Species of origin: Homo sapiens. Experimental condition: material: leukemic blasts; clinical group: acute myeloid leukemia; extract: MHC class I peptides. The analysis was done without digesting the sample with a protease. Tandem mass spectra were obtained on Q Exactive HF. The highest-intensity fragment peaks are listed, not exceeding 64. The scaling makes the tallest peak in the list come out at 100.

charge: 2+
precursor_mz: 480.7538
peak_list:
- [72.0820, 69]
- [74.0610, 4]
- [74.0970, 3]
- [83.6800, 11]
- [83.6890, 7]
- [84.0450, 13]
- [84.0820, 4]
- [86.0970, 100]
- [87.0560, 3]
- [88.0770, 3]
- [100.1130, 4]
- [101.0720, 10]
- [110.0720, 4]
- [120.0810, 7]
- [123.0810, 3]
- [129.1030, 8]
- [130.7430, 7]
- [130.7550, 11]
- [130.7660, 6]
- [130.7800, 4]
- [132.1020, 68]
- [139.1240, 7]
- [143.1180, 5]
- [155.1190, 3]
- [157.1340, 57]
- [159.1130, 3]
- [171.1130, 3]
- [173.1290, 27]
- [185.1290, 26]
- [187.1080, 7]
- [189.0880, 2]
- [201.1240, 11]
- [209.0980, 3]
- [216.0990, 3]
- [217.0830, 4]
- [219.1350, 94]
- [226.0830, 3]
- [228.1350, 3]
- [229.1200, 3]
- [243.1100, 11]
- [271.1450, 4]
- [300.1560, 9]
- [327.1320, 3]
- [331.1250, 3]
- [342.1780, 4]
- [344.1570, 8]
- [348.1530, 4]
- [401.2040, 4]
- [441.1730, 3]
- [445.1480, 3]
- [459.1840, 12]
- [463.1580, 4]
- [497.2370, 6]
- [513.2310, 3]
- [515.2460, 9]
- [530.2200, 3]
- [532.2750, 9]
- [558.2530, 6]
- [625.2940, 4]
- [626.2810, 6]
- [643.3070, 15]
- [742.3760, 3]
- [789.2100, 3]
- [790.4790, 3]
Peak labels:
  86.0970 immonium L/I
  219.1350 y2
  72.0820 immonium V
  132.1020 y1
  157.1340 a2
  185.1290 b2
  643.3070 b6
  84.0450 immonium Q-NH3
  459.1840 int(DTNQ)
  201.1240 y2-H2O
  243.1100 int(NQ)
  101.0720 immonium Q
  515.2460 b5
  300.1560 b3
  344.1570 int(TNQ)
  187.1080 int(VS)
  497.2370 b5-H2O
  626.2810 b6-NH3
  217.0830 int(DT)
  74.0610 immonium T
  342.1780 int(NQV)
  401.2040 b4
  625.2940 b6-H2O
  331.1250 int(DTN)
  159.1130 int(VS-CO)
  229.1200 int(LD)
  87.0560 immonium N
  216.0990 int(TN)
  228.1350 int(QV)
  742.3760 b7
  189.0880 int(DT-CO)
Rank 1: ALDTNQVSL
How sure: 0.99
PTMs: none
Molecular formula: C40H69N11O16
Mass error: +0.7 ppm
Matched intensity: 76%
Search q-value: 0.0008
Measured neutral mass: 959.493 Da
Residues the ladder does not order: A1-L2